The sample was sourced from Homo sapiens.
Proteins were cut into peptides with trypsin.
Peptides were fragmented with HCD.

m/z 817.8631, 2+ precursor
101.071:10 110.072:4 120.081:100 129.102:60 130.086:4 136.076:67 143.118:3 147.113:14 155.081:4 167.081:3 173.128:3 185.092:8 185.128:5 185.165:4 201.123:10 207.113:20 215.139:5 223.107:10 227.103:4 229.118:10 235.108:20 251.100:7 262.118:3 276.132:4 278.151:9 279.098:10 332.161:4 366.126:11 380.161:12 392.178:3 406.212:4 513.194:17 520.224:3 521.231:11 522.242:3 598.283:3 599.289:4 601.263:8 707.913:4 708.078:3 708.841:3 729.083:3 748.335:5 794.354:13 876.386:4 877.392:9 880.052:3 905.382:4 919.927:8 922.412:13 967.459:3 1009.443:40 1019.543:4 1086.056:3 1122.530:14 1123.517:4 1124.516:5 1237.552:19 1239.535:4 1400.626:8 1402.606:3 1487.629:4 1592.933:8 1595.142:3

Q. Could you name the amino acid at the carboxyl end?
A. K, that is, lysine.

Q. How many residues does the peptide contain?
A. 13 residues.

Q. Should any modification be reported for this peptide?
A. Yes, it bears carbamidomethylation on C8 and deamidation on N10.

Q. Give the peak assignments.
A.
| m/z | ion |
|---|---|
| 120.081 | F immonium |
| 136.076 | Y immonium |
| 129.102 | y1-H2O |
| 1009.443 | y8 |
| 207.113 | a2 |
| 235.108 | b2 |
| 1237.552 | y10 |
| 513.194 | b4 |
| 1122.530 | y9 |
| 147.113 | y1 |
| 794.354 | y6 |
| 922.412 | y7 |
| 380.161 | b3-H2O |
| 366.126 | internal SYD |
| 279.098 | internal YD |
| 101.071 | Q immonium |
| 223.107 | internal SY-CO |
| 201.123 | internal LS |
| 229.118 | internal DL |
| 278.151 | y2 |
| 1400.626 | y11 |
| 251.100 | internal SY |
| 905.382 | y7-NH3 |
| 130.086 | y1-NH3 |
| 406.212 | y3 |
| 392.178 | internal YDL |
| 173.128 | internal LS-CO |

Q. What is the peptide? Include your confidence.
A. FSYDLSQC(cam)IN(deam)QMK, probability 0.95

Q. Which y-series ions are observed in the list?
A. y1, y2, y3, y6, y7, y8, y9, y10 and y11.

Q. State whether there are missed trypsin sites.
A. No.

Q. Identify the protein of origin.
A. Golgi membrane protein 1 (GOLM1, Q8NBJ4), residues 152 to 164.